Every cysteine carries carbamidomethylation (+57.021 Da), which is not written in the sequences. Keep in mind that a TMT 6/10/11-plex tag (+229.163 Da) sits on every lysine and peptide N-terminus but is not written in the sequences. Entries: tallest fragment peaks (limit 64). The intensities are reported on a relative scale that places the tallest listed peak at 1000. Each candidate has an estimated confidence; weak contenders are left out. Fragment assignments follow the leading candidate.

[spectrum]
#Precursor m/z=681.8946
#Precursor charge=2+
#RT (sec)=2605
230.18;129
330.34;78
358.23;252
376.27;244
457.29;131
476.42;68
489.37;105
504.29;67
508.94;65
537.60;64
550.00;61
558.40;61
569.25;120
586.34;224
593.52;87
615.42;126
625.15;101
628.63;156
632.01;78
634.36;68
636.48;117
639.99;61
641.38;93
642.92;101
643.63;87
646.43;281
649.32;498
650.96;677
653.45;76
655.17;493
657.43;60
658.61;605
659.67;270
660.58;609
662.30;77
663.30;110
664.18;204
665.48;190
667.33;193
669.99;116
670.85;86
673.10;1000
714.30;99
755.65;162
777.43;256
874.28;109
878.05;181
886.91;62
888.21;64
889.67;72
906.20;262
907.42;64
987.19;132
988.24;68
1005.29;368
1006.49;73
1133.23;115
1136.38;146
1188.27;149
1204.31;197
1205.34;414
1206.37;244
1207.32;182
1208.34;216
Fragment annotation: 376.27 (y1), 489.37 (y2), 649.32 (y3), 777.43 (y4), 358.23 (b1), 457.29 (b2), 586.34 (b3), 714.30 (b4), 874.28 (b5), 569.25 (b3-17), 330.34 (a1), 558.40 (a3), 673.10 (precursor-18^2+)
Candidate: QVEQCLK, probability 99%
Mods: only the fixed ones | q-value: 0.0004 | Neutral mass: 1361.775 Da | Order taken from the database: none

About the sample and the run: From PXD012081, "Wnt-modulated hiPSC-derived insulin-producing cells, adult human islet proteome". Taxon: Homo sapiens. Sample details: run type: fraction series; material: hiPSC-derived pancreatic endocrine cells and adult pancreatic islets (mixed in TMT pool); extract: basic pH reversed-phase peptide fraction. Digestion was done with trypsin. Instrument: Orbitrap Fusion (fragmentation by CID). The fragment scans are low resolution (about ±0.5 m/z).